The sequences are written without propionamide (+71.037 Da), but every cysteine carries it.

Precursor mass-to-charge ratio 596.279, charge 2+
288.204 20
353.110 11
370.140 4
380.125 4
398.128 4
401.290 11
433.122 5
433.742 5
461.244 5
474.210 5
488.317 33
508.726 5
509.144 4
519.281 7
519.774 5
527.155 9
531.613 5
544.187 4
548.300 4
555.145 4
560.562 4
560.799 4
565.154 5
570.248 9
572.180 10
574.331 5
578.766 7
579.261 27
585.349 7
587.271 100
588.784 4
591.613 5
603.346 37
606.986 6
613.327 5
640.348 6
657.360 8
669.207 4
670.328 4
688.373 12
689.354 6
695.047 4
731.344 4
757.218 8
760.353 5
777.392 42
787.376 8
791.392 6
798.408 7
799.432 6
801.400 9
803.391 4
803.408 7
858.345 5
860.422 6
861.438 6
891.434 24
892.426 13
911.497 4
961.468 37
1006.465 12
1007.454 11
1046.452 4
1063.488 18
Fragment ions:
mz,ion
288.204,y2
398.128,b4-NH3
401.290,y3
488.317,y4
572.180,b5-NH3
587.271,p-H2O++
603.346,y5
777.392,y6
891.434,y7
1006.465,y8
1046.452,y9-NH3
1063.488,y9
Plausible peptides:
1) QGDNCDSIIR, 99%
Modifications: only the fixed ones
Molecular formula: C46H78N16O19S
Theoretical neutral mass: 1190.5350 Da
Explained intensity: 46%
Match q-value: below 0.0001
Observed mass: 1190.543 Da
Stretches of unproven order: I9-R10

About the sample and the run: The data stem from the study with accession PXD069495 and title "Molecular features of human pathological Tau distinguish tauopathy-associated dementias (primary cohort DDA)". The origin of the sample is Homo sapiens. The sample: material: cerebral cortex; clinical group: chronic traumatic encephalopathy; extract: sarkosyl-insoluble fraction. Proteolysis: trypsin. The instrument used was timsTOF Pro.